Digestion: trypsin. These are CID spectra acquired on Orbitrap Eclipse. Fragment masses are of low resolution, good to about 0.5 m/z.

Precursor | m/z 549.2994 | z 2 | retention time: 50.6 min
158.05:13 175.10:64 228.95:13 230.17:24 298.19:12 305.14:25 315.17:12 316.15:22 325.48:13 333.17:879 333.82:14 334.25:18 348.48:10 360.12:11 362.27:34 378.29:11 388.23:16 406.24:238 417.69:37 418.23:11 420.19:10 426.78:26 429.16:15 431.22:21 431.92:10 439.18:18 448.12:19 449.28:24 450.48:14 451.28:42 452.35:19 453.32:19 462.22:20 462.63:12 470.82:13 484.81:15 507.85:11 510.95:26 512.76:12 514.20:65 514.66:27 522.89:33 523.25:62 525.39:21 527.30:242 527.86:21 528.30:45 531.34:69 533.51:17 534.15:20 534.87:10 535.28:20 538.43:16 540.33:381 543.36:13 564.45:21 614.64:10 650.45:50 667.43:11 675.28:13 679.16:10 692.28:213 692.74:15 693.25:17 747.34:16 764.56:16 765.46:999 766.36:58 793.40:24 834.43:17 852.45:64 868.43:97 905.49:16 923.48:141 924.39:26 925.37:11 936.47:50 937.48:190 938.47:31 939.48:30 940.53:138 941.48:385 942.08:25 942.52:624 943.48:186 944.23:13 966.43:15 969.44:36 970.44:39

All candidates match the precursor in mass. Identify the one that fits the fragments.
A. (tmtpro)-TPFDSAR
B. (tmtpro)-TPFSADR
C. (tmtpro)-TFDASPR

Candidate A, (tmtpro)-TPFDSAR. b and y ions with a match: 10 for A, 7 for B and 4 for C.

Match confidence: very high, 99%
Annotation: 175.10 (y1), 333.17 (y3), 692.28 (y6), 406.24 (b1), 650.45 (b3), 765.46 (b4), 852.45 (b5), 923.48 (b6), 316.15 (y3-NH3), 431.22 (y4-NH3), 540.33 (precursor-H2O++), 766.36 (b4 isotope), 924.39 (b6 isotope)